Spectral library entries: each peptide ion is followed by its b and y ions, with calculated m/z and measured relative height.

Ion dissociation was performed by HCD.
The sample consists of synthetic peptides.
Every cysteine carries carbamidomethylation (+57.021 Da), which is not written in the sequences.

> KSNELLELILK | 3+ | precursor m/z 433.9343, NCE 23
147.1128: 12 y1+
230.1135: 4 b4++
243.6861: 4 y4++
260.1969: 19 y2+
286.6556: 10 b5++
308.2074: 3 y5++
330.1772: 3 b3+
343.1976: 4 b6++
364.7495: 18 y6++
373.2809: 17 y3+
407.7189: 3 b7++
459.2198: 95 b4+
464.2609: 3 b8++
486.3650: 40 y4+
572.3038: 98 b5+
615.4076: 100 y5+
685.3879: 22 b6+
728.4916: 82 y6+
814.4305: 14 b7+
841.5757: 3 y7+
927.5146: 5 b8+

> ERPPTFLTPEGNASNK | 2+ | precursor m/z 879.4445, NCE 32
147.1128: 20 y1+
261.1557: 43 y2+
286.1510: 50 b2+
348.1878: 33 y3+
419.2249: 20 y4+
471.7558: 4 b8++
533.2678: 7 y5+
581.3042: 9 b5+
590.2892: 25 y6+
613.3142: 4 b11++
705.8542: 15 b13++
728.3726: 17 b6+
736.8726: 25 y14++
806.3917: 6 b15++
814.9232: 19 y15++
816.3846: 53 y8+
841.4567: 36 b7+
917.4323: 21 y9+
942.5043: 100 b8+
1030.5164: 4 y10+
1039.5571: 3 b9+
1168.5997: 35 b10+
1177.5848: 6 y11+
1225.6212: 17 b11+
1339.6641: 28 b12+
1375.6852: 6 y13+
1410.7012: 27 b13+
1472.7380: 43 y14+
1497.7333: 24 b14+
1611.7761: 19 b15+

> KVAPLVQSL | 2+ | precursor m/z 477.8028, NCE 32
132.1019: 60 y1+
219.1339: 93 y2+
228.1707: 5 b2+
299.2078: 33 b3+
304.7101: 7 b6++
347.1925: 12 y3+
396.2605: 7 b4+
446.2609: 2 y4+
509.3446: 100 b5+
608.4130: 76 b6+
656.3978: 12 y6+
727.4349: 2 y7+
736.4716: 31 b7+
823.5036: 9 b8+

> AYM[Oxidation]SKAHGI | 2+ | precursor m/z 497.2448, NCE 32
189.1234: 22 y2+
235.1077: 53 b2+
326.1823: 49 y3+
380.1945: 67 y7++
382.1431: 11 b3+
397.2194: 21 y4+
403.1867: 14 b7++
431.6974: 13 b8++
461.7262: 56 y8++
525.3143: 17 y5+
612.3464: 100 y6+
759.3818: 100 y7+
805.3661: 8 b7+
922.4451: 6 y8+